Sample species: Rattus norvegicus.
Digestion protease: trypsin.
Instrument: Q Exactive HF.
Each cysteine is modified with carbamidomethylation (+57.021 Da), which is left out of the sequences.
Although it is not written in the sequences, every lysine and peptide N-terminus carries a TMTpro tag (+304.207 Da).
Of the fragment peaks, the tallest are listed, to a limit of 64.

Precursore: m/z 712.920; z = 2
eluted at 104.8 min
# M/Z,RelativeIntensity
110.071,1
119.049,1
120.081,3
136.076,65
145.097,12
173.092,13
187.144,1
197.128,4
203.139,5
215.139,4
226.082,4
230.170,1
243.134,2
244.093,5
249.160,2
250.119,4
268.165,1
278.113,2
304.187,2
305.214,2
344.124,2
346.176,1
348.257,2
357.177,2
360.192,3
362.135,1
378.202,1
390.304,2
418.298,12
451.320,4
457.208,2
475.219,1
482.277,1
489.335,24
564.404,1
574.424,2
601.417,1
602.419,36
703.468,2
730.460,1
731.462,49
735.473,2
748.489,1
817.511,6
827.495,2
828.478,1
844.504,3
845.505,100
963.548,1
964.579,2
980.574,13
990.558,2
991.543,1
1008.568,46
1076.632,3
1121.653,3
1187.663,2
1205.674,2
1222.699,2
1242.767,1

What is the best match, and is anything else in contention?
#1 LALENYITAL (99%)

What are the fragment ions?
136.076: immonium Y; 145.097: int. TA-CO; 173.092: int. TA; 187.144: int. IT-CO; 197.128: int. IT-H2O; 203.139: y2; 215.139: int. IT; 226.082: int. EN-H2O; 243.134: int. LE; 244.093: int. EN; 250.119: int. NY-CO; 278.113: int. NY; 304.187: y3; 305.214: whole tag; 357.177: int. LEN; 360.192: int. YIT-H2O; 378.202: int. YIT; 390.304: a1; 418.298: b1; 489.335: b2; 574.424: a3; 602.419: b3; 703.468: a4; 731.462: b4; 817.511: a5; 827.495: b5-H2O; 828.478: b5-NH3; 845.505: b5; 980.574: a6; 990.558: b6-H2O; 991.543: b6-NH3; 1008.568: b6; 1121.653: b7; 1205.674: b8-NH3; 1222.699: b8

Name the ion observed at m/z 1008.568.
The peak at m/z 1008.568 comes from b6, that is, the first 6 residues (LALENY), charge 1+.

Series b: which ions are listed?
b1, b2, b3, b4, b5, b6, b7 and b8.

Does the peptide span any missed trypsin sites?
None.

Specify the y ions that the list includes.
y2 and y3.